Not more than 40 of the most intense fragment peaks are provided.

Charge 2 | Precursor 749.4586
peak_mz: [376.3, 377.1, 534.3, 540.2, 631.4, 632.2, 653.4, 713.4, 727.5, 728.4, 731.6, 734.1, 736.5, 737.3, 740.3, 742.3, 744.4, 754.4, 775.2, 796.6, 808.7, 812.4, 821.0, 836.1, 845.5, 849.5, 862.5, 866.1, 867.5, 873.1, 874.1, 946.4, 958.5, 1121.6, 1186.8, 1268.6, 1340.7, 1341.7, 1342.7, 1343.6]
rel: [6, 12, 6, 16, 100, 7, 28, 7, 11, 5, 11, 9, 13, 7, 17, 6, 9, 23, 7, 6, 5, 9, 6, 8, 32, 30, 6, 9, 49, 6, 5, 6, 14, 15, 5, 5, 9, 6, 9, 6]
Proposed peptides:
- [+229.1629]-FYLTLPGTK[+229.1629] 0.99
Modifications: a TMT 6/10/11-plex tag on the N-terminus and a TMT 6/10/11-plex tag on K9 | Formula: C67[13C]8H118N12[15N]2O17 | Precursor mass error: +1.2 ppm | Share of listed intensity explained: 74% | Bonds covered: 7 of 8 | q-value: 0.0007 | Source protein: Dedicator of cytokinesis protein 5 (DOCK5, Q9H7D0) | Taxon: Homo sapiens | Measured neutral mass: 1496.903 Da
Labelled peaks: 376.3 y1, 534.3 y3, 631.4 y4, 744.4 y5, 845.5 y6, 958.5 y7, 1121.6 y8, 377.1 b1, 540.2 b2, 653.4 b3, 754.4 b4, 867.5 b5, 727.5 y5-NH3, 736.5 b4-H2O, 849.5 b5-H2O, 946.4 b6-H2O, 740.3 precursor-H2O++, 632.2 y4 13C, 728.4 y5-NH3 13C, 737.3 b4-H2O 13C

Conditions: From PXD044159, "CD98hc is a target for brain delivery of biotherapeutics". Sampled organism(s): Homo sapiens. Digest: trypsin. Setup: Orbitrap Fusion, CID. Fragment tolerance: 0.5 m/z.